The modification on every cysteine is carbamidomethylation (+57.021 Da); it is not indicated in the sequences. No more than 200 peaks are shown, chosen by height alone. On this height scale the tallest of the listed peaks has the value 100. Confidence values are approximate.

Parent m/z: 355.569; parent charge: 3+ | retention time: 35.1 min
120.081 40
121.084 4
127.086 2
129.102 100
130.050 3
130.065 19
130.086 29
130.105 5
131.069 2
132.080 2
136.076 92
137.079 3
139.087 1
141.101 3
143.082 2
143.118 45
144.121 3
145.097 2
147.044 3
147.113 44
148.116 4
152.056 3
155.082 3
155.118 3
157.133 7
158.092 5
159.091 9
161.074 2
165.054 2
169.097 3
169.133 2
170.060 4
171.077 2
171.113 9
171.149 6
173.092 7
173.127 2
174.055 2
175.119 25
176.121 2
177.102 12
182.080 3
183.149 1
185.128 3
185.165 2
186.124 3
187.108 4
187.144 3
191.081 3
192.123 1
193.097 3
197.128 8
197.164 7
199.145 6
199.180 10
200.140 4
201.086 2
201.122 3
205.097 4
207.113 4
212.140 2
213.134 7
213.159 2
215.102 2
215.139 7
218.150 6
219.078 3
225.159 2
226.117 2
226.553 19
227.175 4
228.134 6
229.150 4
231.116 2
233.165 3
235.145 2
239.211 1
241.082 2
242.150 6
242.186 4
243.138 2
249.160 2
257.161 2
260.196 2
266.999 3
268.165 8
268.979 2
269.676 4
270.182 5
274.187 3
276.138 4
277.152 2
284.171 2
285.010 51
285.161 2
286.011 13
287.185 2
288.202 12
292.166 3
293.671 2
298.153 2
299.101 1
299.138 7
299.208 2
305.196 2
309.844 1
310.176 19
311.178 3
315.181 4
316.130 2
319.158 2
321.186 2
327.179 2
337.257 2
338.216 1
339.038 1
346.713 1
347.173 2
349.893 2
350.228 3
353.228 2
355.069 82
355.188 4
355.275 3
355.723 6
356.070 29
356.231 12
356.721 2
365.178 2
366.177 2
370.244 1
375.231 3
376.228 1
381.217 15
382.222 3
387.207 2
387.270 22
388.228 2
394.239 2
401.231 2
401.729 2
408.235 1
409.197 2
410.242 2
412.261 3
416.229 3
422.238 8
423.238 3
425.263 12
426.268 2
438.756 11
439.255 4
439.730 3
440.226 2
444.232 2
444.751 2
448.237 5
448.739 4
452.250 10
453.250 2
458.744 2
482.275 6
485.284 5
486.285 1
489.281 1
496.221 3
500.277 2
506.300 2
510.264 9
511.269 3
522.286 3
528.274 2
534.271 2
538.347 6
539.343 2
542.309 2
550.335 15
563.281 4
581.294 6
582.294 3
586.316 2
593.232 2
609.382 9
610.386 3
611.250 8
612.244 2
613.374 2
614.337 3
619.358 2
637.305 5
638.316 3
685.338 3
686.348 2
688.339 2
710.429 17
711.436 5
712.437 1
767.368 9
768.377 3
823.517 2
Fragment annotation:
y1+ +R	175.119
y2+ +L	288.202
y3+ +H	425.263
y3++	213.134
y4+ +L	538.347
y4++	269.676
y5+ +A	609.382
y5++	305.196
y6+ +T	710.429
y7+ +L	823.517
y7++	412.261
b2+ +KL	242.186
y1-NH3+	158.092
y3-NH3+	408.235
y6-H2O++	346.713
b2-NH3+	225.159
b3-H2O+	337.257
b3-H2O++	169.133
precursor-NH3+++	349.893
y1+ 13C	176.121
precursor-NH3+++ 13C	350.228
y3+ 13C	426.268
y5+ 13C	610.386
y6+ 13C	711.436
y6+ 13C2	712.437
Sequence: KLLTALHLR - 90%
Mods: none
Theoretical neutral mass: 1063.6866 Da
Cleavages seen: 7 of 8
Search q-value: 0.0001

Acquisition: The analysed material came from Fervidobacterium pennivorans DSM 9078. Experimental condition: strain: DSM 9078; genome: CP003260. Proteins were proteolysed with trypsin. Acquisition was done on Orbitrap Exploris 480.